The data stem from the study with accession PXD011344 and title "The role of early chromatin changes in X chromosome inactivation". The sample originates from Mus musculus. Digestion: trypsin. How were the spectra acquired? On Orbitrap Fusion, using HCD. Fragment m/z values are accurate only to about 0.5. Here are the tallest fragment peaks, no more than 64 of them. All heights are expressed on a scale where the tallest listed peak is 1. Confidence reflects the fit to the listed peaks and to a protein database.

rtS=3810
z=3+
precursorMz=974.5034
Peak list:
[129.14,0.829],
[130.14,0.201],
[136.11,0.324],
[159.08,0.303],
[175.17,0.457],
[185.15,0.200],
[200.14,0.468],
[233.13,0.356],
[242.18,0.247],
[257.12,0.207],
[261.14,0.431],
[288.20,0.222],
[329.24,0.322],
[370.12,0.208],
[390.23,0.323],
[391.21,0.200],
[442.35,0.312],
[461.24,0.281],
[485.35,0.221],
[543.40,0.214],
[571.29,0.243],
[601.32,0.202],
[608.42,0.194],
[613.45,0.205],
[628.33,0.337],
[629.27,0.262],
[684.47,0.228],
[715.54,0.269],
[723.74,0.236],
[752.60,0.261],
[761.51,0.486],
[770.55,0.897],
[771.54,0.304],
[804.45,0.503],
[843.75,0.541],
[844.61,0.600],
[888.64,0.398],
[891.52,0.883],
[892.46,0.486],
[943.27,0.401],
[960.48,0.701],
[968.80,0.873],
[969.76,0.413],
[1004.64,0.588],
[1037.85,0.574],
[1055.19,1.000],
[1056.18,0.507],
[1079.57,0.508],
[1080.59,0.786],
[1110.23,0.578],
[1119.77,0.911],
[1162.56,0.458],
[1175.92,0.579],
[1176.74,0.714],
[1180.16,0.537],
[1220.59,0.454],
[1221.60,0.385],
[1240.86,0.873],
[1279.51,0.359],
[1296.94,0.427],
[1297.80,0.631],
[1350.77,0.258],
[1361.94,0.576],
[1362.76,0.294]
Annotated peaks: 136.11: immonium Y; 175.17: y(1); 200.14: b(2); 288.20: y(2); 329.24: b(3); 442.35: b(4); 543.40: a(5); 571.29: b(5); 601.32: y(10)²⁺; 684.47: b(6); 723.74: y(12)²⁺; 761.51: y(6); 960.48: y(8); 968.80: precursor-H2O³⁺; 1004.64: y(17)²⁺; 1055.19: y(18)²⁺; 1119.77: y(19)²⁺; 1175.92: y(20)²⁺; 1240.86: y(21)²⁺; 1361.94: y(23)²⁺
Interpretation: AKELELETLQASYEDLKAQSQEEIR
Reliability: 90%
PTMs: none | Chemical formula: C125H205N33O47 | Precursor error: +7.5 ppm | Explained intensity: 35% | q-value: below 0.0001 | Protein match: Pericentrin (Pcnt, P48725)